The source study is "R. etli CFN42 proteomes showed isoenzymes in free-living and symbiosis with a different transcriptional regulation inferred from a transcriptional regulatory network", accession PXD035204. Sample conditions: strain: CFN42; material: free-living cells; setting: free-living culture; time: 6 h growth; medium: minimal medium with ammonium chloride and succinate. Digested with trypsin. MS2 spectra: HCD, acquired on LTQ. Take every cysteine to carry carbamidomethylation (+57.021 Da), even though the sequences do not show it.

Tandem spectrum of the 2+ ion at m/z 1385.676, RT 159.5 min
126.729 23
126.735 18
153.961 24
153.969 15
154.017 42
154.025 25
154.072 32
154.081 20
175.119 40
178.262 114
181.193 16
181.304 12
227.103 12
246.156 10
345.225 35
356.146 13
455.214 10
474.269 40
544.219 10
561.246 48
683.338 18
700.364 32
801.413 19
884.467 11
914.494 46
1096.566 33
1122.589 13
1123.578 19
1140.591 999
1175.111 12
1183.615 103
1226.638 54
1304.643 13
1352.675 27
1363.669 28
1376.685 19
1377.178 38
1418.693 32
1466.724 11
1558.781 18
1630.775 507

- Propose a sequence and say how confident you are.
  SMADRPIIFAMANPDPEITPEEVAR, almost certain

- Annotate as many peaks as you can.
  175.119 -> y1 +R, 246.156 -> y2 +A, 345.225 -> y3 +V, 474.269 -> y4 +E, 700.364 -> y6 +PE, 801.413 -> y7 +T, 914.494 -> y8 +I, 1140.591 -> y10 +PE, 1352.675 -> y12 +PD, 1466.724 -> y13 +N, 1183.615 -> y21++, 561.246 -> b5, 884.467 -> b8 +PII, 1304.643 -> b12, 1418.693 -> b13 +N, 1630.775 -> b15 +PD, 683.338 -> y6-NH3, 1122.589 -> y10-H2O, 1096.566 -> y20-H2O++, 1175.111 -> y21-NH3++, 544.219 -> b5-NH3, 1376.685 -> precursor-H2O++, 1377.178 -> precursor-NH3++, 227.103 -> internal PE, 356.146 -> internal PEE, 455.214 -> internal DPEI

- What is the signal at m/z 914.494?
  m/z 914.494 is assigned as y8, that is, the last 8 residues (ITPEEVAR), charge 1+.

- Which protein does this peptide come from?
  Malate dehydrogenase (Oxaloacetate-decarboxylating) protein (tme, Q2KD75), residues 285 to 309.

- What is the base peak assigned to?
  The signal at m/z 1140.591 corresponds to y10, namely the last 10 residues (PEITPEEVAR), charge 1+.

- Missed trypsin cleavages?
  The peptide contains none.